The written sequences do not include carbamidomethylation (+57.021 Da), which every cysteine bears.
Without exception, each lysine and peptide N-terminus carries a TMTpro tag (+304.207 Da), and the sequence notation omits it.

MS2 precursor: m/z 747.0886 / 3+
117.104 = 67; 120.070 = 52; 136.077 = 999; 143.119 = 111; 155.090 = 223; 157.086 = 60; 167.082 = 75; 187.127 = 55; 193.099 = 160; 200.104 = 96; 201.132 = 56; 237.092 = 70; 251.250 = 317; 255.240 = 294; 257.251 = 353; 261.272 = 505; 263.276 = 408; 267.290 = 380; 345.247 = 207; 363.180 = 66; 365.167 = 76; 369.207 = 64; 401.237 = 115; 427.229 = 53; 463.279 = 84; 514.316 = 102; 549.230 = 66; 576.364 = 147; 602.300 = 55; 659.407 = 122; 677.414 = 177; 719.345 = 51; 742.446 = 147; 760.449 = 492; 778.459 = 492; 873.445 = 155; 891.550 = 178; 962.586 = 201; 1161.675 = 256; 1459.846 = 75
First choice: TGLTTLAQAVQAGYEVTVL (fairly high)
Theoretical neutral mass: 2238.2432 Da
Cleavages seen: 8 of 18
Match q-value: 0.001
Taxon: Cricetulus griseus
Neutral mass: 2238.244 Da
Termini: one end was not made by the enzyme
Residues the ladder does not order: T1-G2, Q8-A9, V10-A12, G13-L19
Explained peaks:
mz,ion
136.077,Imm-Y
760.449,b(5)-H2O
778.459,b(5)
1161.675,b(9)
962.586,b(7)
891.550,b(6)
677.414,b(4)
576.364,b(3)
659.407,b(4)-H2O
200.104,int(AQ)
463.279,b(2)
1459.846,b(12)
427.229,int(QAVQ)

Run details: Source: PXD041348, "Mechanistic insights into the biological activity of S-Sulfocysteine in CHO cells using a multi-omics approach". organism=Cricetulus griseus. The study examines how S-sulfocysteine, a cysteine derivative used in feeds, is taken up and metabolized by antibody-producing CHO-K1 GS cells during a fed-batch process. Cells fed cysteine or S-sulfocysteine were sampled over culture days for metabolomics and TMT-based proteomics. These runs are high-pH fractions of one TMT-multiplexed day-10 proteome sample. Sample conditions: run type: fraction series; strain: CHO-K1 GS; material: cells; extract: tryptic peptides, high pH reversed-phase fraction; fraction: fraction 1. The protease used was trypsin. The data come from timsTOF Pro.